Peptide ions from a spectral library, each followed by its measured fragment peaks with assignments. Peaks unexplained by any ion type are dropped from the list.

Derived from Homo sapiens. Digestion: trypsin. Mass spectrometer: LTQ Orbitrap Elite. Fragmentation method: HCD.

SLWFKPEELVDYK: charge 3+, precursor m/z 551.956
120.0807(0.43) [F immonium]
129.1022(0.55) [y1-18]
130.0862(0.10) [y1-17]
136.0755(0.84) [Y immonium]
147.1126(0.17) [y1]
159.0916(0.39) [W immonium]
173.1284(1.00) [a2]
201.1230(0.14) [b2]
276.1698(0.10) [internal-FK]
292.1640(0.03) [y2-18]
306.1589(0.18) [internal-WF-28]
310.1768(0.28) [y2]
334.1528(0.05) [internal-WF]
356.1462(0.06) [internal-PEE]
425.2009(0.09) [y3]
469.2287(0.05) [internal-PEEL]
496.7548(0.08) [y8^2+]
524.2716(0.08) [y4]
560.7954(0.07) [y9^2+]
568.2947(0.04) [internal-PEELV]
637.3492(0.08) [y5]
683.3236(0.12) [internal-PEELVD]
895.4469(0.04) [y7]
992.4947(0.46) [y8]
How sure: 99%